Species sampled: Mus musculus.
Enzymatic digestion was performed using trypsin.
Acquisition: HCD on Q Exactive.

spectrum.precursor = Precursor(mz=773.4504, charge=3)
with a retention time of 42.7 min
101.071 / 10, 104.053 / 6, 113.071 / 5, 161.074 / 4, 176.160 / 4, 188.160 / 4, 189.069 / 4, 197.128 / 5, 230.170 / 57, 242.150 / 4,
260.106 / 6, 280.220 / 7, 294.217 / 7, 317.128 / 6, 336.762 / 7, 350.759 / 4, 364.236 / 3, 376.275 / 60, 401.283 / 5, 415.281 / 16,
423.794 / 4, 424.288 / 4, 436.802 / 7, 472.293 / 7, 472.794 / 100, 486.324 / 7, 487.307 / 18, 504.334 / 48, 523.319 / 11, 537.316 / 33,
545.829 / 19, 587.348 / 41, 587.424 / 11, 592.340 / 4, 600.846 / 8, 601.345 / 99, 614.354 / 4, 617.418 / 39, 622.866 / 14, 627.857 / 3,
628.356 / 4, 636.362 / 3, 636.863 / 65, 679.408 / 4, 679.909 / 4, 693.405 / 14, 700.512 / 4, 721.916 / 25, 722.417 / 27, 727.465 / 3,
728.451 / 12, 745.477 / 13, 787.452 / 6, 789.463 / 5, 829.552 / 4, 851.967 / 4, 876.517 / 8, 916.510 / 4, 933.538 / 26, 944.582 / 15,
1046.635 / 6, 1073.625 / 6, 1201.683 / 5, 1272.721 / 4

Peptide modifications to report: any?
Yes, report a TMT 6/10/11-plex tag on the N-terminus, a TMT 6/10/11-plex tag on K1 and a TMT 6/10/11-plex tag on K14.

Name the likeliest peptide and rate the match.
#1 (+229.16)-K(+229.16)IEDEQALGMQLQK(+229.16) (high, 99%)

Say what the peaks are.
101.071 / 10 immonium Q, 104.053 / 6 immonium M, 113.071 / 5 ?, 161.074 / 4 int GM-CO, 176.160 / 4 ?, 188.160 / 4 ?, 189.069 / 4 int GM, 197.128 / 5 ?, 230.170 / 57 intact tag, 242.150 / 4 int QL,
260.106 / 6 int MQ, 280.220 / 7 ?, 294.217 / 7 b1^2+, 317.128 / 6 int GMQ, 336.762 / 7 ?, 350.759 / 4 b2^2+, 364.236 / 3 ?, 376.275 / 60 y1, 401.283 / 5 ?, 415.281 / 16 b3^2+,
423.794 / 4 ?, 424.288 / 4 ?, 436.802 / 7 ?, 472.293 / 7 ?, 472.794 / 100 b4^2+, 486.324 / 7 y2-H2O, 487.307 / 18 y2-NH3, 504.334 / 48 y2, 523.319 / 11 ?, 537.316 / 33 b5^2+,
545.829 / 19 ?, 587.348 / 41 ?, 587.424 / 11 b1, 592.340 / 4 b6-H2O^2+, 600.846 / 8 ?, 601.345 / 99 b6^2+, 614.354 / 4 ?, 617.418 / 39 y3, 622.866 / 14 ?, 627.857 / 3 b7-H2O^2+,
628.356 / 4 b7-NH3^2+, 636.362 / 3 ?, 636.863 / 65 b7^2+, 679.408 / 4 ?, 679.909 / 4 ?, 693.405 / 14 b8^2+, 700.512 / 4 b2, 721.916 / 25 b9^2+, 722.417 / 27 b9^2+ isotope, 727.465 / 3 y4-H2O,
728.451 / 12 y4-NH3, 745.477 / 13 y4, 787.452 / 6 ?, 789.463 / 5 ?, 829.552 / 4 b3, 851.967 / 4 ?, 876.517 / 8 y5, 916.510 / 4 y6-NH3, 933.538 / 26 y6, 944.582 / 15 b4,
1046.635 / 6 ?, 1073.625 / 6 b5, 1201.683 / 5 b6, 1272.721 / 4 b7

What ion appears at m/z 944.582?
m/z 944.582 is b4: the first 4 residues (KIED), charge 1+.

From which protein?
Myosin-4 (Myh4, Q5SX39), residues 1097 to 1110 (shared; other genes: 1).

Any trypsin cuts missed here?
The missed-cleavage count is 1, with no cut after K1.

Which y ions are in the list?
y1, y2, y3, y4, y5 and y6.